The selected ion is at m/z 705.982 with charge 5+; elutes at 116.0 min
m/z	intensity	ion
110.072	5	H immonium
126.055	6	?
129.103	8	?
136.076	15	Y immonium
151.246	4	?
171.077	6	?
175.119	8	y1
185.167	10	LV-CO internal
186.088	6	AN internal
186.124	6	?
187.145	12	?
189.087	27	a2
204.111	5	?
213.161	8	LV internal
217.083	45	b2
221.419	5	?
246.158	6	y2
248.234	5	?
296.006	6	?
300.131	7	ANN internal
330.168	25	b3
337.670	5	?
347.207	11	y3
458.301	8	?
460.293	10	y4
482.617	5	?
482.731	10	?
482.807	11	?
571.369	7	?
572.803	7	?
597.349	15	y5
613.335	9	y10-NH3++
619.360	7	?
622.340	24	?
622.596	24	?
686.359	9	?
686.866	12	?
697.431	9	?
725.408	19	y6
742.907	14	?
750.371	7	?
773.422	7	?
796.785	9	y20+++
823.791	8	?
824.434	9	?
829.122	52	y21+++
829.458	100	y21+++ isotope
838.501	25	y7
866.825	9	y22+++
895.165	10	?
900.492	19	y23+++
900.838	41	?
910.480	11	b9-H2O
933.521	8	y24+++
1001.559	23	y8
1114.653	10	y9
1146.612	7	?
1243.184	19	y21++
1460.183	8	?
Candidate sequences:
- SELVANNVTLPAGEQRKDVYVQLYLQHLTAR, 99%
PTMs: none; Chemical formula: C156H253N45O48; Calculated mass: 3524.8740 Da; Share of listed intensity explained: 62%; Cleavages seen: 16 of 30; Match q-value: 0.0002; Source protein: Lamina-associated polypeptide 2, isoform alpha (TMPO, P42166); Location: 18-48; Measured neutral mass: 3524.874 Da; Residues whose order the peaks leave open: S1-E2, V4-N7, A12-Q22

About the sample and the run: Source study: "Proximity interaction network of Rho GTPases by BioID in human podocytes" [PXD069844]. The biological material was derived from Homo sapiens. Experimental condition: material: immortalized podocytes, streptavidin pulldown; treatment: BioID bait Rac1; genotype: wild type. Peptides were produced with trypsin as the protease. Data were collected on Orbitrap Fusion.